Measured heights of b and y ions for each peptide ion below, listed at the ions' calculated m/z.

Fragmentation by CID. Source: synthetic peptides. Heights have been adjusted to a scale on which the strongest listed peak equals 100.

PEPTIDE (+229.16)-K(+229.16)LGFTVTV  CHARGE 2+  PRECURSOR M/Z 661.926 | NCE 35
219.134[2] y2,
452.805[13] b4^2+,
503.328[80] b5^2+,
552.863[100] b6^2+,
587.428[8] b1,
603.387[71] b7^2+,
623.340[1] y6,
700.512[3] b2,
736.424[1] y7,
757.534[2] b3,
904.602[5] b4,
1005.650[5] b5,
1104.718[5] b6

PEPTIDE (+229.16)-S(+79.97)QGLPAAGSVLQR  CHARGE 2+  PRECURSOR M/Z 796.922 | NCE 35
303.178[2] y2,
397.169[7] b1,
416.262[6] y3,
449.759[1] y9^2+,
515.330[3] y4,
525.227[3] b2,
582.249[5] b3,
598.841[4] y12^2+,
602.362[3] y5,
659.383[11] y6,
695.333[58] b4,
730.421[17] y7,
863.423[7] b6,
898.510[100] y9,
934.460[6] b7,
991.481[2] b8,
1011.595[7] y10,
1068.616[13] y11,
1177.582[1] b10,
1196.675[14] y12,
1290.666[4] b11,
1418.724[4] b12

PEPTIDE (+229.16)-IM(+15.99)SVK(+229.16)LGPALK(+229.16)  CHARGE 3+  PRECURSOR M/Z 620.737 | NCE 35
329.228[2] y4^2+,
343.254[26] b1,
357.739[1] y5^2+,
376.276[28] y1,
489.360[21] y2,
490.290[11] b2,
517.328[43] b5^2+,
560.397[13] y3,
573.870[61] b6^2+,
577.322[6] b3,
592.910[40] y7^2+,
602.380[100] b7^2+,
642.444[25] y8^2+,
650.907[4] b8^2+,
657.450[74] y4,
676.390[9] b4,
685.960[44] y9^2+,
714.471[82] y5,
742.967[29] b10^2+,
759.478[35] y10^2+,
827.555[27] y6,
1033.648[1] b5,
1146.732[1] b6,
1184.813[1] y7,
1203.754[1] b7,
1484.927[1] b10